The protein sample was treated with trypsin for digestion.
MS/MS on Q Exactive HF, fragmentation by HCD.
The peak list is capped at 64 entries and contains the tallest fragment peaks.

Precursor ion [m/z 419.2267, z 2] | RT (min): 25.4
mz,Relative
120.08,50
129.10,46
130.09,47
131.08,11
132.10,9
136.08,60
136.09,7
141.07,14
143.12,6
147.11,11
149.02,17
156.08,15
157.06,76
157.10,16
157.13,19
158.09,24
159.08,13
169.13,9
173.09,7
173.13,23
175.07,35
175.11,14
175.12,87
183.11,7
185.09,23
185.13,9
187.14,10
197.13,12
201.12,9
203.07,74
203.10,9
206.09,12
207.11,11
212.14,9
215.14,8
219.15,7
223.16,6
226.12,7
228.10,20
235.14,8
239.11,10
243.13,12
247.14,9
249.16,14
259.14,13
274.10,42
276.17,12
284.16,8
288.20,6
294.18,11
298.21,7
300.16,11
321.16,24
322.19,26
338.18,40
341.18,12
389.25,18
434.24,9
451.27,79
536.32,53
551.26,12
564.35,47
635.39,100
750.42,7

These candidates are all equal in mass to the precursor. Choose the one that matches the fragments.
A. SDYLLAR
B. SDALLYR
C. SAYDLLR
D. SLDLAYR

Choose B, SDALLYR.

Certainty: 99%
Peaks accounted for: y1 at 175.12, y2 at 338.18, y3 at 451.27, y4 at 564.35, y5 at 635.39, y6 at 750.42, b2 at 203.07, b3 at 274.10, y1-NH3 at 158.09, y2-NH3 at 321.16, y3-NH3 at 434.24, a2 at 175.07, internal AL-CO at 157.13, internal AL at 185.13, internal ALL at 298.21, internal DAL at 300.16, immonium Y at 136.08